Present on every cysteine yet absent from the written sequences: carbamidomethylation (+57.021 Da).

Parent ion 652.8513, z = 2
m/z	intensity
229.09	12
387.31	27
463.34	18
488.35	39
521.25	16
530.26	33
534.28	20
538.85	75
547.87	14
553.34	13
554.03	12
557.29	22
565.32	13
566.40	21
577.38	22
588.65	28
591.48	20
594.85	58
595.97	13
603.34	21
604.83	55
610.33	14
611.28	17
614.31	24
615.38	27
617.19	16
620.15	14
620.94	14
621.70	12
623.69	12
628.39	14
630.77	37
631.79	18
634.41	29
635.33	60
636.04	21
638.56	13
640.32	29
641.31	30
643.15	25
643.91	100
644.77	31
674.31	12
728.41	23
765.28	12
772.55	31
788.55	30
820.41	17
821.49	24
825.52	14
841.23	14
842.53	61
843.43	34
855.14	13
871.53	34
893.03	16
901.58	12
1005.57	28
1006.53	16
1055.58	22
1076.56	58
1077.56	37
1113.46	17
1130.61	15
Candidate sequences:
1. VEAYNNGGLLVR: 99%
Mods: none
Formula: C57H93N17O18
Theoretical neutral mass: 1303.6884 Da
Precursor error: -0.3 ppm
Matched intensity: 38%
Bonds covered: 9 of 11
Source protein: S1 motif domain-containing protein (KP509_11G080900, A0A8T2TT73)
Position in protein: 116-127
Taxon: Ceratopteris richardii
Peak annotations:
| m/z | ion |
|---|---|
| 387.31 | y3 |
| 557.29 | y5 |
| 614.31 | y6 |
| 728.41 | y7 |
| 842.53 | y8 |
| 1005.57 | y9 |
| 1076.56 | y10 |
| 538.85 | y10^2 |
| 603.34 | y11^2 |
| 229.09 | b2 |
| 463.34 | b4 |
| 577.38 | b5 |
| 1130.61 | b11 |
| 825.52 | y8-17 |
| 674.31 | b6-17 |
| 643.91 | prec-18^2 |
| 843.43 | y8 iso1 |
| 1006.53 | y9 iso1 |
| 1077.56 | y10 iso1 |

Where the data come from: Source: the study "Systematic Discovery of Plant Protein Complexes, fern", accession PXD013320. The sample derives from Ceratopteris richardii. Frozen fronds powdered, extracted in Tris/NaCl/NP40 buffer, fractionated by SEC (BioSep SEC-s4000), SP3 bead digestion with trypsin, C18 desalting, Orbitrap Fusion data-dependent CID, 75 min gradient. Sample details: run type: fraction series; material: frond extract; extract: native extract, size exclusion chromatography. The sample was digested using trypsin. Source instrument: Orbitrap Fusion. MS2 resolution: low (0.5 m/z tolerance).